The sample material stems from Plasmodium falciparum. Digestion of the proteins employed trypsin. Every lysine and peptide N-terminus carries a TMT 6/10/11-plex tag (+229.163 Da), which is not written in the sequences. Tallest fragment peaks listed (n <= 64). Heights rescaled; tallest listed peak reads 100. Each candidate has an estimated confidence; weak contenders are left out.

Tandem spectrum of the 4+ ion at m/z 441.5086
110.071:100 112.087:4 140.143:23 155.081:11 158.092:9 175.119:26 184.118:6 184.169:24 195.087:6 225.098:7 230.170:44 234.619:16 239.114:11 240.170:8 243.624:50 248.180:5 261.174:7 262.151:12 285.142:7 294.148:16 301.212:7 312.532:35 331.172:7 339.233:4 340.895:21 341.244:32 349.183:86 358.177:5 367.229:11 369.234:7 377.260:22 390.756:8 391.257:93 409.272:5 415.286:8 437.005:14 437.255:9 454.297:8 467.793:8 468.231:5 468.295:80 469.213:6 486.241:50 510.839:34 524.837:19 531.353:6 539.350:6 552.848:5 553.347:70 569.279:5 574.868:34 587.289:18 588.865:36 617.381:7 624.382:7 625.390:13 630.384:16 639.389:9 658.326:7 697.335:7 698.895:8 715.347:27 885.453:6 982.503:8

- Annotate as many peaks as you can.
  y1: 175.119
y2: 262.151
y3: 349.183
y4: 486.241
y4^2: 243.624
y5: 587.289
y5^2: 294.148
y6: 658.326
y7: 715.347
y7^2: 358.177
y9: 885.453
y10: 982.503
y12^2: 698.895
b1: 367.229
b1^2: 184.118
b3^2: 391.257
b3^3: 261.174
b5^2: 468.295
b5^3: 312.532
b6^2: 524.837
b7^2: 553.347
b7^3: 369.234
b8^2: 588.865
b9^2: 639.389
y1-17: 158.092
y3-18: 331.172
y4-18: 468.231
y4-17: 469.213
y4-18^2: 234.619
y5-18: 569.279
y5-18^2: 285.142
y7-18: 697.335
b9-18^2: 630.384
a1: 339.233
prec-18^4: 437.005
int. PG: 155.081
int. HS: 225.098
int. TH: 239.114
int. GK: 415.286
immonium H: 110.071
immonium R-17: 112.087
cleaved tag: 230.170
prec-18^4 13C: 437.255

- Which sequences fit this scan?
  HGKPGIGATHSSR, 0.99

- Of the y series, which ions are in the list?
  y1, y2, y3, y4, y5, y6, y7, y9, y10 and y12.

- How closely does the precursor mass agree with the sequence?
  Calculation gives m/z 441.5074, hence an error of +2.8 ppm.

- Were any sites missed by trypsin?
  There are none.